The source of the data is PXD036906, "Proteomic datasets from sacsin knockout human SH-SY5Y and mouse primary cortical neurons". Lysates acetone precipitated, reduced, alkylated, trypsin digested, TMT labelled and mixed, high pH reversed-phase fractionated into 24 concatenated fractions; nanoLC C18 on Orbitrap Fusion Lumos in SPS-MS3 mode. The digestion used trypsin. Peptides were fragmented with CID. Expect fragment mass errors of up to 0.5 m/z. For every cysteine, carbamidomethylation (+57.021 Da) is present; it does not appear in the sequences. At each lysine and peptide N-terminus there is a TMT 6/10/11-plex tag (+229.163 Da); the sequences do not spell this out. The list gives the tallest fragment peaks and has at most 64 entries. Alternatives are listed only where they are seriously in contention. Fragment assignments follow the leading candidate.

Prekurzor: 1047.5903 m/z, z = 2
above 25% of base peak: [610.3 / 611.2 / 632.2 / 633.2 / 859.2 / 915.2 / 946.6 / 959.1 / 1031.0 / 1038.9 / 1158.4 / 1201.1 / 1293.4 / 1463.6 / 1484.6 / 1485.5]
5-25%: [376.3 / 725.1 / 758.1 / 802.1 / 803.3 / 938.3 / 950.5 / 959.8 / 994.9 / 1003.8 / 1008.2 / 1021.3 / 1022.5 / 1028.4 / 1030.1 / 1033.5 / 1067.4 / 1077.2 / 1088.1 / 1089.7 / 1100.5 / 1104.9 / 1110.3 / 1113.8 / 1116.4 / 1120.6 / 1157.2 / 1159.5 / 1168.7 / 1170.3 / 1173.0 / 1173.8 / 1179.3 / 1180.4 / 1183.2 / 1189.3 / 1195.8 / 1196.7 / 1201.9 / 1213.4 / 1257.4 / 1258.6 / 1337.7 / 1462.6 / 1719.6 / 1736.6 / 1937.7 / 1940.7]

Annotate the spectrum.
376.3 -> y1, 610.3 -> y3, 725.1 -> y4, 1179.3 -> y8, 1462.6 -> y11, 632.2 -> b4, 802.1 -> b6, 915.2 -> b7, 1028.4 -> b8, 1484.6 -> b12, 611.2 -> y3 iso1, 633.2 -> b4 iso1

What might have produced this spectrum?
ETGDGIILEVLDAYK 99%